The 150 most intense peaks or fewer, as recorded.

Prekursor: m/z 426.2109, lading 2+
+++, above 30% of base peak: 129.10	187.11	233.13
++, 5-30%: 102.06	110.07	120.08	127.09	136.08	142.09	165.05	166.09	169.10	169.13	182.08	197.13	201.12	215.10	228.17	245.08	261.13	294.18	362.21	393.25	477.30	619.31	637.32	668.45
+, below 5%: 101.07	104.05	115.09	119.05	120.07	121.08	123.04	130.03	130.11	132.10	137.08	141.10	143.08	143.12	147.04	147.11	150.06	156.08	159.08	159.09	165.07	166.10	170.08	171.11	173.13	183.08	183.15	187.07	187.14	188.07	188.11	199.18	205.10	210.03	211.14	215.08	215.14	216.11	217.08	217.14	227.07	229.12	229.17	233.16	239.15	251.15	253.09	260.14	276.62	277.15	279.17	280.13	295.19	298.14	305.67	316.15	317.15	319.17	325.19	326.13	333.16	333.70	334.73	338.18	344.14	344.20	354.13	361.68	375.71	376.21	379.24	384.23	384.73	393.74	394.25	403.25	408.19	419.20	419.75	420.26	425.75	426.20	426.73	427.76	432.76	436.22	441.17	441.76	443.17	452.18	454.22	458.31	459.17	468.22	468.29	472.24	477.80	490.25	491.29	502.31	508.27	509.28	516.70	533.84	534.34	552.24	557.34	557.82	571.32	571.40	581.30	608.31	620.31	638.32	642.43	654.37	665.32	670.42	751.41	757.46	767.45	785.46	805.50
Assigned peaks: y1 +F 166.09 | y2 +K 294.18 | y3 +V 393.25 | y4 +D 508.27 | y5 +E 637.32 | b2 +DV 215.10 | b3 +E 344.14 | b4 +D 459.17 | y2-NH3 277.15 | y5-H2O 619.31 | b3-H2O 326.13 | b4-H2O 441.17 | a2 187.11 | a3 316.15 | EDVK internal 472.24 | imm(E) 102.06 | imm(F) 120.08 | imm(F) 13C 121.08 | a2 13C 188.11 | b2 13C 216.11 | y3 13C 394.25 | y4 13C 509.28 | y5-H2O 13C 620.31 | y5 13C 638.32
Peptide call: DVEDVKF
Chance of being right: 99%
Theoretical neutral mass: 850.4072 Da
Precursor mass error: -0.0 ppm
Matched intensity: 39%
Bonds covered: 5 of 6
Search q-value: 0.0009
Observed mass: 850.407 Da
Order not fixed by the main ion series: D1-V2

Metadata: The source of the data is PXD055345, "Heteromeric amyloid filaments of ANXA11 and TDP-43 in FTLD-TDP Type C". Species sampled: Homo sapiens. The sample: material: prefrontal cortex, sarkosyl-insoluble filament extract; clinical group: FTLD-TDP type C; extract: sarkosyl-insoluble, chymotrypsin digest; fraction: 1. The proteins had been digested by chymotrypsin. Spectra were acquired by HCD fragmentation; the instrument was Q Exactive Plus.